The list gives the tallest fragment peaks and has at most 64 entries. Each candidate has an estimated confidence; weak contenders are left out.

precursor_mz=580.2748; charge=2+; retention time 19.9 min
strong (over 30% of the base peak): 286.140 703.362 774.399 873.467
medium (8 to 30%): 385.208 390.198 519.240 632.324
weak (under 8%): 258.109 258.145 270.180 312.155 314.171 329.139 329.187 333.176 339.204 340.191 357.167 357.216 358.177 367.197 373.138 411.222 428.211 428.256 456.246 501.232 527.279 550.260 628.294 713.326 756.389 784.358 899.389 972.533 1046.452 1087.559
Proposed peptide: IFDAYYPDR (confidence 0.90)
Modified residues: none
Elemental formula: C55H74N12O16
Explained intensity: 5%
Backbone bonds with an ion: 5 of 8
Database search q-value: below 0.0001
Observed mass: 1158.535 Da
Explained peaks:
- 357.167: y5++
- 358.177: b3-H2O+
- 550.260: y4+
- 713.326: y5+
- 784.358: y6+
- 899.389: y7+
- 1046.452: y8+
Further peaks fit a co-eluting peptide: ADVVAALEGGEK, charge 2, m/z 579.80; its peaks: b3+ 286.140, y3+ 333.176, b4+ 385.208, y4+ 390.198, b5+ 456.246, y5+ 519.240, b6+ 527.279, y6+ 632.324, y7+ 703.362, y8+ 774.399, y9+ 873.467, y10+ 972.533, y11+ 1087.559

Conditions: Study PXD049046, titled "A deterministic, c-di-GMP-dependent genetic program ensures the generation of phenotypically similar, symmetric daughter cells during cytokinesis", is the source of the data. Sample origin: Myxococcus xanthus. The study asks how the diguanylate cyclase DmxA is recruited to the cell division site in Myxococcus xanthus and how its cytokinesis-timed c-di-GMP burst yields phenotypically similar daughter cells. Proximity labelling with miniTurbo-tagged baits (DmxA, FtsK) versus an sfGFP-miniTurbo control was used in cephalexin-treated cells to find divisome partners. Conditions of this sample: material: cells; treatment: biotin 100 µM and cephalexin 35 µg/ml; time: 4 h; medium: 1% CTT liquid medium; extract: streptavidin enrichment of biotinylated proteins, on-bead tryptic digest. enzyme=trypsin. Instrument: Orbitrap Exploris 480 (fragmentation by HCD).